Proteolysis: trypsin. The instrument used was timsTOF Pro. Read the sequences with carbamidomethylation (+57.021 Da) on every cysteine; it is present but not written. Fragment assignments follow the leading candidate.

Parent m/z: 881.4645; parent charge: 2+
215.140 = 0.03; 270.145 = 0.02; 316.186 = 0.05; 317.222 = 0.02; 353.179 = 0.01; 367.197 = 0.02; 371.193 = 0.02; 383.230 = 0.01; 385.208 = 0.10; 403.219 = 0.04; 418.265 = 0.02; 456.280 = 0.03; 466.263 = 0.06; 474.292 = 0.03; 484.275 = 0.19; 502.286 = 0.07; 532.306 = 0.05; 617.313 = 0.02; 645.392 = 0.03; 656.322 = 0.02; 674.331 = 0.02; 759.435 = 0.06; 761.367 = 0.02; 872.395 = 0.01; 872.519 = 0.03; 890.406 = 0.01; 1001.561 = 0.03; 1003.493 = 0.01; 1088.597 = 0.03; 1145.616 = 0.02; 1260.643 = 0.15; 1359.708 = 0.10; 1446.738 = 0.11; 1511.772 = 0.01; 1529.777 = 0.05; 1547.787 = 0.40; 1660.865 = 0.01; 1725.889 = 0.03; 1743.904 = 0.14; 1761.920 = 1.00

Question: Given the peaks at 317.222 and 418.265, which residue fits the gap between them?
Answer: The observed gap, 101.043, agrees with the residue mass of threonine (T), 101.048.

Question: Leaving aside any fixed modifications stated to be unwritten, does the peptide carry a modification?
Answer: Yep: deamidation on N6.

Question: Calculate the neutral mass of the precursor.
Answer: 1760.914 Da, found by subtracting 1.00728 from the m/z and multiplying the difference by 2.

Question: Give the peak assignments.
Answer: p = 1761.92; y15 = 1547.79; b5-H2O = 484.28; y12 = 1260.64; y14 = 1446.74; b4-H2O = 385.21; y13 = 1359.71; b5 = 502.29; y7 = 759.44; y5 = 532.31; y15-H2O = 1529.78; b3 = 316.19; b4 = 403.22; y6 = 645.39; a5 = 474.29; y8 = 872.52; y10 = 1088.60; y9 = 1001.56; b2 = 215.14; b6 = 617.31; b7 = 674.33; y4 = 418.27; y3 = 317.22; y11 = 1145.62; b7-H2O = 656.32; b8 = 761.37; y16 = 1660.87; b9 = 890.41; b10 = 1003.49; b9-H2O = 872.40

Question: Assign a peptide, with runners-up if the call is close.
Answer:
1. TITSVN(+0.98)GSELNLNTGLK (almost certain, 99%)

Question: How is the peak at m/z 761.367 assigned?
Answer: The ion at m/z 761.367 is b8, corresponding to the first 8 residues (TITSVNGS), charge 1+.

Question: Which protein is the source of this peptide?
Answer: PEP-CTERM sorting domain-containing protein (Amuc_2126, B2UPQ7), residues 95 to 111.